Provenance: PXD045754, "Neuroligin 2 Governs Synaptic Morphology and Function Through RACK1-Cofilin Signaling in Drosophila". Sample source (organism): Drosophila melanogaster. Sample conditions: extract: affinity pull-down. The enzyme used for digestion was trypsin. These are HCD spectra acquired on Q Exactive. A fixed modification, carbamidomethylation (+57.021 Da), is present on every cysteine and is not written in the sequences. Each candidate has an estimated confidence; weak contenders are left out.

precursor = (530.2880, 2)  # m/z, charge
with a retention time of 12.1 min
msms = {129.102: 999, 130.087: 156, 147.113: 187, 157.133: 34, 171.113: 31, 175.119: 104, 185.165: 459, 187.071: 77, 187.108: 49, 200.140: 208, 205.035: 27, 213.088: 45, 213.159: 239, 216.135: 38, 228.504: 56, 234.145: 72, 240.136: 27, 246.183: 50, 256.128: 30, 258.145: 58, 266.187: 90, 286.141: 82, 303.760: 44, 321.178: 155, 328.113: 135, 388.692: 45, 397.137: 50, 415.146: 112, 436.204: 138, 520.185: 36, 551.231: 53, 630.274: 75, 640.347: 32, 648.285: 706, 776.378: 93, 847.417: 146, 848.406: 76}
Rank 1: VLAKPDDSSK [high]
PTMs: none
Theoretical neutral mass: 1058.5608 Da
Mass error: +0.6 ppm
Matched intensity: 83%
Cleavages seen: 8 of 9
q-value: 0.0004
Protein: Ankyrin 2, isoform U (Ank2, M9MRX4)
Interpreted peaks:
129.102 y1-H2O
130.087 y1-NH3
147.113 y1
185.165 a2
200.140 internal AK
213.088 internal PD
213.159 b2
216.135 y2-H2O
234.145 y2
266.187 b3-H2O
321.178 y3
328.113 internal PDD
388.692 y7 2+
415.146 internal PDDS
436.204 y4
551.231 y5
630.274 y6-H2O
648.285 y6
776.378 y7
847.417 y8